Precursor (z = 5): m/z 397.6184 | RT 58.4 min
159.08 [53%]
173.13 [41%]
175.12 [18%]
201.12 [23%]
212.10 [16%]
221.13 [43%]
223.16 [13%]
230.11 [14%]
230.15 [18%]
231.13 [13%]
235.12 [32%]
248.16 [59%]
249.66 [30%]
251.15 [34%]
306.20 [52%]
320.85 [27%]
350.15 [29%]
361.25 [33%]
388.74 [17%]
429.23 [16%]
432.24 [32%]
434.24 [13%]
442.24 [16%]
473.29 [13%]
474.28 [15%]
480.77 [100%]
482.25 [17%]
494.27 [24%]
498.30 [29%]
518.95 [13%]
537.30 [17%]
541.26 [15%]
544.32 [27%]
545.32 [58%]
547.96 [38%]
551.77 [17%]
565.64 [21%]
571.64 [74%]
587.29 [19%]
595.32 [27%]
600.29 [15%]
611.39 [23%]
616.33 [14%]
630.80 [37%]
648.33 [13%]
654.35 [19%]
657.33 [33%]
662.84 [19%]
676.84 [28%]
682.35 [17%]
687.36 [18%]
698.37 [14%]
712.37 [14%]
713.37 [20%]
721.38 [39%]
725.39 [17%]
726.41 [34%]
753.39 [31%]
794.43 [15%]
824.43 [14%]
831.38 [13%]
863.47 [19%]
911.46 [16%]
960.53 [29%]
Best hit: ISAASLKESHPHDIHITK
How sure: confident, 99%
Theoretical neutral mass: 1983.0538 Da | Error: +0.9 ppm | Explained intensity: 61% | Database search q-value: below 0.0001 | Order taken from the database: I1-S2, E8-H10, T17-K18
Marked peaks:
internal SA 159.08
a2 173.13
b2 201.12
internal SAA-18 212.10
internal IH-28 223.16
internal SAA 230.11
y2-18 230.15
y2-17 231.13
internal HP 235.12
y2 248.16
y4^2+ 249.66
internal IH 251.15
y5^2+ 306.20
y8^3+ 320.85
internal PHD 350.15
y3 361.25
y7^2+ 432.24
y8^2+ 480.77
y4 498.30
y13^3+ 518.95
y14^3+ 547.96
y15^3+ 571.64
y16^3+ 595.32
internal PHDIH 600.29
y5 611.39
y11-18^2+ 648.33
y11^2+ 657.33
internal PHDIHI 713.37
y12^2+ 721.38
y6 726.41
y7 863.47
y8 960.53

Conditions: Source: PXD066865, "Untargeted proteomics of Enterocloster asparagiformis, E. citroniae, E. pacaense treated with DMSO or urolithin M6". Sample conditions: material: cell lysate; treatment: vehicle (DMSO); time: 4 h. Protease: trypsin. The instrument used was Orbitrap Fusion.